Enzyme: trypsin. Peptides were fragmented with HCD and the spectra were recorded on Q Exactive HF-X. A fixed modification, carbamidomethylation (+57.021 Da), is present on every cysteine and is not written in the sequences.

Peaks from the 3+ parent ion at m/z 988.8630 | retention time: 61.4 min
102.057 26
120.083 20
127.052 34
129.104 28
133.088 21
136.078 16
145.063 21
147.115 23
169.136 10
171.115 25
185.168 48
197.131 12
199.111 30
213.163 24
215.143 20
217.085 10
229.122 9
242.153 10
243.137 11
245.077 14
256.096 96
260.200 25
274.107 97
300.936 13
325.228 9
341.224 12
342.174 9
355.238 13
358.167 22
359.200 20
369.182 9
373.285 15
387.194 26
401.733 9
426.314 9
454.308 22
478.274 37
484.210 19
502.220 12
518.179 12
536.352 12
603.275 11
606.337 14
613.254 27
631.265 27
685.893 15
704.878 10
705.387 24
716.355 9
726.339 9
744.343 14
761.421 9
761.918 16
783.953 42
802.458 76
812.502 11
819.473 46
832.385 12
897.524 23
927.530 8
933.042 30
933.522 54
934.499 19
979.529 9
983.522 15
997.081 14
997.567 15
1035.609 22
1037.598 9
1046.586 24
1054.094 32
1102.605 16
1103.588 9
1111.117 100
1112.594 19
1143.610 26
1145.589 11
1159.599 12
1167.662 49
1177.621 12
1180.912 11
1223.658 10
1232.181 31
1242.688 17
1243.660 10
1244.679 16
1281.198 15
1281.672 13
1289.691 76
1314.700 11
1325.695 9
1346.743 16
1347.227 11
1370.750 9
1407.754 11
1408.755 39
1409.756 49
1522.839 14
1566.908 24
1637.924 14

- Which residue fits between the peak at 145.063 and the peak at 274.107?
  A difference of 129.044 is observed; it matches glutamate (E), residue mass 129.043.

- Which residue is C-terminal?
  The residue is lysine (K).

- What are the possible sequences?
  GSEIDEINNQAGVAPVKVTDDIYYLLK
Probability: 0.99

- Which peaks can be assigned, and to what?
  102.057 imm. E | 127.052 b2-H2O | 129.104 y1-H2O | 136.078 imm. Y | 145.063 b2 | 147.115 y1 | 169.136 PV-CO internal | 171.115 VA internal | 197.131 PV internal | 215.143 EI-CO internal | 217.085 SE internal | 229.122 ID internal | 243.137 EI internal | 256.096 b3-H2O | 260.200 y2 | 274.107 b3 | 325.228 PVK internal | 358.167 EID internal | 359.200 a4 | 369.182 b4-H2O | 373.285 y3 | 387.194 b4 | 484.210 b5-H2O | 502.220 b5 | 536.352 y4 | 603.275 a6 | 613.254 b6-H2O | 631.265 b6 | 685.893 y11^2 | 716.355 a7 | 726.339 b7-H2O | 744.343 b7 | 783.953 y13^2 | 812.502 y6 | 819.473 y14^2 | 897.524 y16^2 | 927.530 y7 | 933.042 y17^2 | 997.081 y18^2 | 1054.094 y19^2 | 1102.605 y20-NH3^2 | 1111.117 y20^2 | 1143.610 y9 | 1167.662 y21^2 | 1223.658 y22-NH3^2 | 1232.181 y22^2 | 1242.688 y10 | 1289.691 y23^2 | 1566.908 y13 | 1637.924 y14

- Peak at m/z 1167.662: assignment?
  The annotation at m/z 1167.662 is y21^2, which stands for the last 21 residues (INNQAGVAPVKVTDDIYYLLK), charge 2+.

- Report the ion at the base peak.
  The ion at m/z 1111.117 is y20^2, corresponding to the last 20 residues (NNQAGVAPVKVTDDIYYLLK), charge 2+.

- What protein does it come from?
  FAD:protein FMN transferase (CKN69_03475, A0A7Z8D0H8, Carnobacterium divergens), residues 82 to 108.